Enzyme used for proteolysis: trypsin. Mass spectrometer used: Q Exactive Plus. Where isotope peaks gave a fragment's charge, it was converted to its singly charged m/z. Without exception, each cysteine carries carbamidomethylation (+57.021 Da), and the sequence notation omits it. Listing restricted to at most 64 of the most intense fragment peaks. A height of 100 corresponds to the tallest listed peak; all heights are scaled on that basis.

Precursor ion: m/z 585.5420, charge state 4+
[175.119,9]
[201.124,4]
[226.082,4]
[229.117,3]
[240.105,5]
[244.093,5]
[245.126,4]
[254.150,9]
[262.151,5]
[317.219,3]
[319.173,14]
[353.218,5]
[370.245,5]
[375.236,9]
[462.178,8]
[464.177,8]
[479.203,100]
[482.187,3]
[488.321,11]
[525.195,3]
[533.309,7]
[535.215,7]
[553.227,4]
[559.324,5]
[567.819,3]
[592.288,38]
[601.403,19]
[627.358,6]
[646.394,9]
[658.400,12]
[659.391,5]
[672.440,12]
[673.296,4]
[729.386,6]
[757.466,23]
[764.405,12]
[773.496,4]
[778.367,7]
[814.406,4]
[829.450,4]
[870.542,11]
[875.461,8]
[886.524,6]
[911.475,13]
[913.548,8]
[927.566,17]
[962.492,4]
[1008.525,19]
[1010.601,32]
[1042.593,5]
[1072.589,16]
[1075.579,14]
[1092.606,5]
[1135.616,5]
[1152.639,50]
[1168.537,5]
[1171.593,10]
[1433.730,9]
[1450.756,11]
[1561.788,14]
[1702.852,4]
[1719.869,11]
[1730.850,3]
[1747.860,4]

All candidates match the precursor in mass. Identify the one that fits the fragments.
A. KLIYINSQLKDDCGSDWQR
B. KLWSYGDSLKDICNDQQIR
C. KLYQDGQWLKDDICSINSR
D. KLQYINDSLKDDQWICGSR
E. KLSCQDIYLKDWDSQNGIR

Option D. The number of matched b and y ions is 1 for A, 1 for B, 3 for C, 16 for D and 2 for E.

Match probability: 0.98
Identified fragments:
175.12: y1
240.11: y4²⁺
245.13: y2-NH3
262.15: y2
319.17: y3
353.22: b3-NH3
370.25: b3
462.18: y4-NH3
479.20: y4
533.31: b4
592.29: y5
646.39: b5
778.37: y6
875.46: b7
962.49: b8
1075.58: b9
1433.73: b12
1561.79: b13
1719.87: a14
1730.85: b14-NH3
1747.86: b14